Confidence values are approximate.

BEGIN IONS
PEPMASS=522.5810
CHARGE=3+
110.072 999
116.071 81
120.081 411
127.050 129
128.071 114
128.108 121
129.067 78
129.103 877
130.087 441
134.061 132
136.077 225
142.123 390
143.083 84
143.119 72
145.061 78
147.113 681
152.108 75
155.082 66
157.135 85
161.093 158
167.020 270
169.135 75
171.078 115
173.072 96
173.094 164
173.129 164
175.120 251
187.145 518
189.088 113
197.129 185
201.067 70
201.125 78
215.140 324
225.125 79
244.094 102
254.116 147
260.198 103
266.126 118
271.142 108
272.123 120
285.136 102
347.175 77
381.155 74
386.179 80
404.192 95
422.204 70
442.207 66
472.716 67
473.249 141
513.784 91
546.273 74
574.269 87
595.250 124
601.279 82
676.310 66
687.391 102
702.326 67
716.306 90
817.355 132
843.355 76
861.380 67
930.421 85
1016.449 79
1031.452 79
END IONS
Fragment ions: 147.11 -> y1, 422.20 -> y3, 1016.45 -> y8, 676.31 -> y11++, 215.14 -> b2, 601.28 -> b11++, 129.10 -> y1-H2O, 130.09 -> y1-NH3, 347.18 -> y2-H2O, 404.19 -> y3-H2O, 861.38 -> y7-H2O, 197.13 -> b2-H2O, 187.15 -> a2, 272.12 -> VDG internal, 381.16 -> HQD internal, 110.07 -> immonium H, 120.08 -> immonium F
Match: ITSTFHQDVDGW[Dioxidation]K, 0.90
Modified residues: dioxidation on W12
Molecular formula: C69H100N18O24
Precursor mass error: +3.4 ppm
Matched intensity: 49%
Backbone bonds with an ion: 5 of 12
Protein match: Laminin subunit gamma-2 (LAMC2, Q13753)
Residues: 207-219
Species: Homo sapiens
Observed mass: 1564.721 Da
Order not fixed by the main ion series: I1-T2, S3-F5, H6-D10

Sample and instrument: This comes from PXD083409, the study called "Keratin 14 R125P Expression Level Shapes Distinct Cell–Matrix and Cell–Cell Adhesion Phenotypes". Species of origin: Homo sapiens. Conditions of this sample: material: integrin adhesion complexes from keratinocytes; time: 72 h culture; extract: DTBP-crosslinked integrin adhesion complex isolation, in-gel trypsin digestion. The digest was prepared with trypsin. These spectra were measured on Q Exactive HF.